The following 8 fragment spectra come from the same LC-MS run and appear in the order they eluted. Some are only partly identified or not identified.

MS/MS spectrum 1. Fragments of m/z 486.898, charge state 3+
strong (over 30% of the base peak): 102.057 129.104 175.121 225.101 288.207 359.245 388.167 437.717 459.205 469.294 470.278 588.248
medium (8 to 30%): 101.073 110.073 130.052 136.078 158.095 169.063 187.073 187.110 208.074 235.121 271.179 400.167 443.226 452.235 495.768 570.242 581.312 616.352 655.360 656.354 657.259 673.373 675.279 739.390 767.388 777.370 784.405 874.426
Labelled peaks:
  175.121 y1 +R
  288.207 y2 +L
  359.245 y3 +A
  616.352 y5 +EQ
  673.373 y6 +G
  784.405 y7 +Q(-17.03)
  225.101 b2 +SH
  388.167 b3 +Y
  459.205 b4 +A
  588.248 b5 +E
  675.279 b6 +S
  158.095 y1-17
  271.179 y2-17
  469.294 y4-18
  470.278 y4-17
  655.360 y6-18
  570.242 b5-18
  169.063 internal-Q(-17.03)G
  187.073 internal-GE
  101.073 imm Q
  102.057 imm E
  110.073 imm H
  136.078 imm Y
Leading candidate: SHYAESQ(-17.03)GEQALR
Reliability: 70%

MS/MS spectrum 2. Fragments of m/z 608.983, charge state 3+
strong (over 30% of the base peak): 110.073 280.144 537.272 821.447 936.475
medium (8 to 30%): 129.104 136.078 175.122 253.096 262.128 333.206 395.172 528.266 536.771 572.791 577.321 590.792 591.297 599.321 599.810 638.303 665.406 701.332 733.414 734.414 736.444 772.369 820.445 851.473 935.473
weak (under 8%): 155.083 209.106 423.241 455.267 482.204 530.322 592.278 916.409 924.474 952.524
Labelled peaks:
  455.267 y5
  665.406 y7 +PL
  333.206 y7^2
  736.444 y8 +A
  851.473 y9 +D
  952.524 y10 +T
  701.332 b6
  772.369 b7 +A
  129.104 y1-18
Leading candidate: VRDDSQATTDAPLGPGPK
Reliability: 90%
PTMs: none | Cleavages seen: 7 of 17

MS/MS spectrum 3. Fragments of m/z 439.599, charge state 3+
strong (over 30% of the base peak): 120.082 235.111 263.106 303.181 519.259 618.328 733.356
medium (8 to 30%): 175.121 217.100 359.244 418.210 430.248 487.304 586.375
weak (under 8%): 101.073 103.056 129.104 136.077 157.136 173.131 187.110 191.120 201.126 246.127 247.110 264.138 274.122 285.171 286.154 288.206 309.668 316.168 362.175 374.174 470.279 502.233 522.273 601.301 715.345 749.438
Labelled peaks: no ion series assigned
Leading candidate: KATQDALEALKK as its M+1 isotope
Reliability: 50%

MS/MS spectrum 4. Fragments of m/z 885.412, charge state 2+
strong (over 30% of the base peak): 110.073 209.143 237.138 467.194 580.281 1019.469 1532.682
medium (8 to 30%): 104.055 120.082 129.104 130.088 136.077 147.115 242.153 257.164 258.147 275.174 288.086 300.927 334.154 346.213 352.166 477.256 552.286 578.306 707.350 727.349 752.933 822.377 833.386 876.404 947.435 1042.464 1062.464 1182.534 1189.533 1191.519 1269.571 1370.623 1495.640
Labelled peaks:
  147.115 y1 +K
  275.174 y2 +Q
  346.213 y3 +A
  477.256 y4 +M
  578.306 y5 +T
  707.350 y6 +E
  822.377 y7 +D
  1042.464 y9 +GY
  1189.533 y10 +F
  1532.682 y13 +DDI
  237.138 b2 +HV
  352.166 b3 +D
  467.194 b4 +D
  580.281 b5 +I
  727.349 b6 +F
  947.435 b8 +GY
  1062.464 b9 +D
  1191.519 b10 +E
  129.104 y1-18
  130.088 y1-17
  257.164 y2-18
  258.147 y2-17
  334.154 b3-18
  209.143 a2
  552.286 a5
  104.055 imm M
  110.073 imm H
  120.082 imm F
  136.077 imm Y
Leading candidate: HVDDIFGYDETMAQK as its M+1 isotope
Reliability: 99%
PTMs: none | Cleavages seen: 12 of 14 | From protein: HIT family protein (C122C_0291, A0A9Q3XSW8)

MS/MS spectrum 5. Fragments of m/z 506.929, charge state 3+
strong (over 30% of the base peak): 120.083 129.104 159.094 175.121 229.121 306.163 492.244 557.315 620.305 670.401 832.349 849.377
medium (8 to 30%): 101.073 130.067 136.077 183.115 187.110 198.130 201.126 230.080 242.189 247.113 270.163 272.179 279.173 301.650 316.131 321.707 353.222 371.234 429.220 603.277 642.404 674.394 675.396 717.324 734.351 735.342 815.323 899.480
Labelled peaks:
  175.121 y1 +R
  306.163 y2 +M
  492.244 y3 +W
  620.305 y4 +Q
  734.351 y5 +N
  849.377 y6 +N(+0.98)
  242.189 b2 +KL
  371.234 b3 +E
  557.315 b4 +W
  670.401 b5 +I
  899.480 b7 +N(+0.98)N
  603.277 y4-17
  717.324 y5-17
  832.349 y6-17
  353.222 b3-18
  642.404 a5
  201.126 internal-IN(+0.98)-28
  229.121 internal-IN(+0.98)
  230.080 internal-N(+0.98)N
  316.131 internal-EW
  429.220 internal-LEW
  101.073 imm Q
  159.094 imm W
Leading candidate: KLEWIN(+0.98)NQWMR
Reliability: 75%
Also possible: KLEWINN(+0.98)QWMR, probability 25%
Positional isomers that this scan does not fully resolve.

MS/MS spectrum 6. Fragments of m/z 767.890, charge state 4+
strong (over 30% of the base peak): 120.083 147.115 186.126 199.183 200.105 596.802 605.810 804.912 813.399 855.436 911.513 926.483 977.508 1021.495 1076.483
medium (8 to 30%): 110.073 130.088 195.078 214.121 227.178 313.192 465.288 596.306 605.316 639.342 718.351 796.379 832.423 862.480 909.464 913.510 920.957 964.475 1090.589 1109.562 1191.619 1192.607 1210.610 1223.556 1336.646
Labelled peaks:
  911.513 y8
  804.912 y14^2
  855.436 y15^2 +T
  920.957 y16^2 +M
  964.475 y17^2 +S
  1021.495 y18^2 +N
  813.399 b7
  926.483 b8 +I
  796.379 b7-17
  909.464 b8-17
  110.073 imm H
  120.083 imm F
Leading candidate: QFSHLEAIVNSMTPAEREDPDLINPSR as its M+2 isotope
Reliability: 90%
PTMs: none | Cleavages seen: 8 of 26

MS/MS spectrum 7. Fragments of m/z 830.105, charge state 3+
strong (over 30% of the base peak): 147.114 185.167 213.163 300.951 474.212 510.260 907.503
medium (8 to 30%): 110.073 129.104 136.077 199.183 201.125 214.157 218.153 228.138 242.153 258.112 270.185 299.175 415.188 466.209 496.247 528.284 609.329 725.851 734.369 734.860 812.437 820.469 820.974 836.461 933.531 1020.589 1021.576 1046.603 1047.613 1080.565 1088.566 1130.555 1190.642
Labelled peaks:
  147.114 y1 +K
  218.153 y2 +A
  510.260 y4 +YE
  609.329 y5 +V
  836.461 y7 +NL
  907.503 y8 +A
  1020.589 y9 +L
  734.860 b12^2
  129.104 y1-18
  201.125 y2-17
  725.851 b12-18^2
  299.175 internal-LAN
  110.073 imm H
  136.077 imm Y
Leading candidate: (+27.99)-DVAHFKPM(+15.99)IEQQLANLVYEAK
Reliability: 35%

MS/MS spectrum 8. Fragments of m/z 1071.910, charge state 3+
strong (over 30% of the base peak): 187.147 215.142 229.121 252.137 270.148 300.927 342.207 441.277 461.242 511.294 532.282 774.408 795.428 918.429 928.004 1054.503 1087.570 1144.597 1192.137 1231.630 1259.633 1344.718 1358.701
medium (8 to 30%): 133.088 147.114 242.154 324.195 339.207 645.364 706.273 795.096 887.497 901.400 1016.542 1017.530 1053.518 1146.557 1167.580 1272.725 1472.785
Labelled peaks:
  147.114 y1 +K
  461.242 y4 +GQE
  532.282 y5 +A
  645.364 y6 +L
  774.408 y7 +E
  887.497 y8 +I
  1016.542 y9 +E
  1087.570 y10 +A
  1144.597 y11 +G
  1231.630 y12 +S
  1344.718 y13 +L
  1472.785 y14 +Q
  928.004 y18^2
  229.121 b2 +EV
  342.207 b3 +I
  441.277 b4 +V
  1146.557 b10
  1259.633 b11 +L
  1358.701 b12 +V
  324.195 b3-18
  187.147 internal-TI-28
  215.142 internal-TI
  242.154 internal-IQ
  252.137 internal-PAT-18
  270.148 internal-PAT
  511.294 internal-PATIQ
  706.273 internal-PTDNYD
Leading candidate: EVIVPTDNYDLVPATIQLSGAEIELAGQEK as its M+1 isotope
Reliability: 99%
PTMs: none | Cleavages seen: 18 of 29 | From protein: Sporulation initiation inhibitor protein Soj (C122C_0774, A0A9Q3SW57)

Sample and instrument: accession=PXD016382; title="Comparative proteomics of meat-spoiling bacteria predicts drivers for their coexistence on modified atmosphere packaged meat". Five meat-spoiling bacteria (Brochothrix thermosphacta and four lactic acid bacteria of the genera Carnobacterium and Leuconostoc) were grown in a meat simulation medium under constant aeration with air, 100% N2, 30% CO2/70% O2 or 30% CO2/70% N2. The study asks how oxygen and carbon dioxide reshape each species' proteome, using label-free quantitative proteomics of exponential-phase cells from triplicate cultures. Conditions of this sample: material: bacterial cells; medium: meat simulation medium; time: exponential growth phase. The digesting enzyme was trypsin. Run on Q Exactive HF-X, fragmented with HCD.